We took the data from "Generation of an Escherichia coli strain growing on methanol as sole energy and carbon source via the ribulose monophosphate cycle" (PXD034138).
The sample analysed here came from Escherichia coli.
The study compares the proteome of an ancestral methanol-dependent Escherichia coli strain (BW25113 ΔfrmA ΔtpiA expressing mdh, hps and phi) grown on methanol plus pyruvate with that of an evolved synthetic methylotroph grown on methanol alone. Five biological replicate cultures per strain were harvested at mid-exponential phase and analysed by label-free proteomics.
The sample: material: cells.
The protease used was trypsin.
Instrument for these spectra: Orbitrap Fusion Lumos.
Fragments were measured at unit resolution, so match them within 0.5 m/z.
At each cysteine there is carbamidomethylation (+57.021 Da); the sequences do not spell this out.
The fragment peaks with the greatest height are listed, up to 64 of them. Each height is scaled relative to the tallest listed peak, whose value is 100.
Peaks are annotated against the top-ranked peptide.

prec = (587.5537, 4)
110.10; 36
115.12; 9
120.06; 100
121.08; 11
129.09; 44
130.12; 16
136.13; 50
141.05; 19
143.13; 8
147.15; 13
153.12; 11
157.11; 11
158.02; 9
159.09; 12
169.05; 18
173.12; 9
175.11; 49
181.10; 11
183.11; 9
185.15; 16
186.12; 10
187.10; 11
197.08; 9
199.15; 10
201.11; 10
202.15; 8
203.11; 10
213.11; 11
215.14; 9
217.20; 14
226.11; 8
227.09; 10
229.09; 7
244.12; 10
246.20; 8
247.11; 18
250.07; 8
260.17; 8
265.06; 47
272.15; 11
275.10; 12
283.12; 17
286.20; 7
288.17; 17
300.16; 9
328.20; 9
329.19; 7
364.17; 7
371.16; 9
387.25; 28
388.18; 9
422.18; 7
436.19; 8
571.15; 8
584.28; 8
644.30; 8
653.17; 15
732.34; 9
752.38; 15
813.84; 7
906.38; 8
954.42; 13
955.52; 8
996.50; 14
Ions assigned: 175.11 y1, 288.17 y2, 387.25 y3, 584.28 y10++, 653.17 y11++, 732.34 y13++, 813.84 y14++, 906.38 y16++, 157.11 y1-H2O, 275.10 b2-H2O, 422.18 b3-H2O, 265.06 a2, 110.10 imm H, 120.06 imm F, 136.13 imm Y, 388.18 y3 iso1
Putative peptide: EYFPANYSAHGRPNIKDVLR [99%]
Mods: none | Elemental formula: C106H159N31O30 | Monoisotopic mass: 2346.1869 Da | Share of listed intensity explained: 43% | Bond coverage: 8 of 19 | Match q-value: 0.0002 | Order not fixed by the main ion series: E1-P4, A5-N6, S8-A9, G11-D17